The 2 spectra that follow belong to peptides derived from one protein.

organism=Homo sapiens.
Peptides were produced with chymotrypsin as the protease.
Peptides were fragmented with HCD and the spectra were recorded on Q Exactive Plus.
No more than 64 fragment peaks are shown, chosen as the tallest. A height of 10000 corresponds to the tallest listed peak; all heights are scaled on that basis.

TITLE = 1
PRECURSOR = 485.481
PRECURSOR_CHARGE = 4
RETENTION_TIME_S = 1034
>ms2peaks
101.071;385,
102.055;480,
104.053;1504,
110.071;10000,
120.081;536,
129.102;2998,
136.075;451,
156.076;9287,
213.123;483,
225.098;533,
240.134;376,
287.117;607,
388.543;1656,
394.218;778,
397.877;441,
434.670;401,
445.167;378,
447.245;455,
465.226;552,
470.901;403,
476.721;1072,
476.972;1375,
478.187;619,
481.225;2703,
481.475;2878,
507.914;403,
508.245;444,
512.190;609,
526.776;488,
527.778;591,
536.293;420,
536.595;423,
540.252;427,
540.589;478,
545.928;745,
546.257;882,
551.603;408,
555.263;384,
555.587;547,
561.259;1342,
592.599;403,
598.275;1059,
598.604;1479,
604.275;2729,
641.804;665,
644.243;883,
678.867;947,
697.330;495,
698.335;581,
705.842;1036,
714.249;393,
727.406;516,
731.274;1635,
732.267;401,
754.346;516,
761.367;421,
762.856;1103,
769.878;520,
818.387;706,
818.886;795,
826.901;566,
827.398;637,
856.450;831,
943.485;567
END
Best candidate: KEIRSQLESHSDQNMH 0.99
Fragment matches:
mz,ion
156.08,y1
287.12,y2
644.24,y5
731.27,y6
434.67,y7++
478.19,y8++
561.26,y14+++
604.28,y15+++
536.29,b9++
470.90,b12+++
769.88,b13++
826.90,b14++
551.60,b14+++
512.19,y4-NH3
714.25,y6-NH3
240.13,b2-H2O
527.78,b9-NH3++
697.33,b12-NH3++
761.37,b13-NH3++
818.39,b14-NH3++
481.23,prec-NH3++++
225.10,int(SH)
445.17,int(SDQN)
101.07,imm(Q)
102.06,imm(E)
104.05,imm(M)
110.07,imm(H)
481.48,prec-NH3++++ 13C
818.89,b14-NH3++ 13C
827.40,b14++ 13C

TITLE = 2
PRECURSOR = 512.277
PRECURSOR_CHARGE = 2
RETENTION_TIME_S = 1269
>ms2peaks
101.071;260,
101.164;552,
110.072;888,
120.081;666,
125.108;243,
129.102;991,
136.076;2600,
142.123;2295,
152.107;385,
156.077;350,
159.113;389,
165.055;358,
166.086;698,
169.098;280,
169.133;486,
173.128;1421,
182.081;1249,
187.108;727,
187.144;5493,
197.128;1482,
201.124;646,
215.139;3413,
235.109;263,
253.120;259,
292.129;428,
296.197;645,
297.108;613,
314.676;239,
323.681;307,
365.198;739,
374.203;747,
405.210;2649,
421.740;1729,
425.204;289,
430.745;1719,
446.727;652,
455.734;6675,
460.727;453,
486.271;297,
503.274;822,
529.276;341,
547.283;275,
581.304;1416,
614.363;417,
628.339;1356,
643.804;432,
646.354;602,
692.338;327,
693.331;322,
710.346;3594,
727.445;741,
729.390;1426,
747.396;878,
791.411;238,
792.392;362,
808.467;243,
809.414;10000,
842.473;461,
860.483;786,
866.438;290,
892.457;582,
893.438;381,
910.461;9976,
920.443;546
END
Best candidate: ITVERKDY 0.99
Fragment matches:
mz,ion
182.08,y1
297.11,y2
425.20,y3
581.30,y4
710.35,y5
809.41,y6
405.21,y6++
910.46,y7
455.73,y7++
215.14,b2
727.45,b6
842.47,b7
421.74,b7++
692.34,y5-H2O
791.41,y6-H2O
792.39,y6-NH3
892.46,y7-H2O
893.44,y7-NH3
446.73,y7-H2O++
197.13,b2-H2O
296.20,b3-H2O
187.14,a2
503.27,prec-H2O++
173.13,int(TV-CO)
201.12,int(TV)
529.28,int(ERKD)
136.08,imm(Y)

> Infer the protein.
Neurofilament medium polypeptide (NEFM, P07197).

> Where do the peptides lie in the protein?
ITVERKDY (254-261), KEIRSQLESHSDQNMH (271-286).

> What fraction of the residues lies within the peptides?
3% (24 of 916 residues).